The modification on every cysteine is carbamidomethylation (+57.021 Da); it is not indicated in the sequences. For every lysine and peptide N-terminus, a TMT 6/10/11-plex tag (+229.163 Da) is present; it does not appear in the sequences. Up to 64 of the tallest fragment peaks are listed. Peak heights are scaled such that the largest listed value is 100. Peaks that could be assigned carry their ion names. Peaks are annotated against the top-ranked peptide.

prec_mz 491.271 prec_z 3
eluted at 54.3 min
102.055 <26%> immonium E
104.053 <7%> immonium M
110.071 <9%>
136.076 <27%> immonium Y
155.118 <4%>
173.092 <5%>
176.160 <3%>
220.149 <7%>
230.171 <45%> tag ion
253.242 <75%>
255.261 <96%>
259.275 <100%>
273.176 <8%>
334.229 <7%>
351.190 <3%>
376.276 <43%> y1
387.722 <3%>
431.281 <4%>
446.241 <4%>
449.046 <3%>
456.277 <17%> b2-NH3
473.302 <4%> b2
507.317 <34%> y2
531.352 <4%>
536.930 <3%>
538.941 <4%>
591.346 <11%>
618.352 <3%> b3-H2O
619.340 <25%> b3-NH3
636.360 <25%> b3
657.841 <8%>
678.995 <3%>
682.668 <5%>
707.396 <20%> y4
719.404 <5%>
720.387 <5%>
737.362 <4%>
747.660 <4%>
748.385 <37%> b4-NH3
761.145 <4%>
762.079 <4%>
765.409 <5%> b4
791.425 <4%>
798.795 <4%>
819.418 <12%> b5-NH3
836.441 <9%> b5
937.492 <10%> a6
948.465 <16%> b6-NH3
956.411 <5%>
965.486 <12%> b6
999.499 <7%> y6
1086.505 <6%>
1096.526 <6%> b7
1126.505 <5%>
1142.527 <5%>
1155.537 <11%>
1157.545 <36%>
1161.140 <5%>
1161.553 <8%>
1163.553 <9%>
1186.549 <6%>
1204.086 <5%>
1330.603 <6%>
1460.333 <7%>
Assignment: SRYEAEMK [99%]
Calculated monoisotopic mass: 1470.7906 Da; Share of listed intensity explained: 43%; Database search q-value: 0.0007; Protein: High mobility group protein B1 (MGAL_10B077304, A0A8B6H1K1); Order not shown by the fragments: S1-R2

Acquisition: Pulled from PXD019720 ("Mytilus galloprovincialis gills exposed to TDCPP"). Sample origin: Mytilus galloprovincialis. The sample: run type: fraction series; material: gills; mixed conditions: control, solvent control (acetone) and TDCPP 10 µg/L at 7 and 28 days; extract: high pH reversed-phase peptide fraction; fraction: fraction 3. The protease used was trypsin. Instrument: LTQ Orbitrap Elite.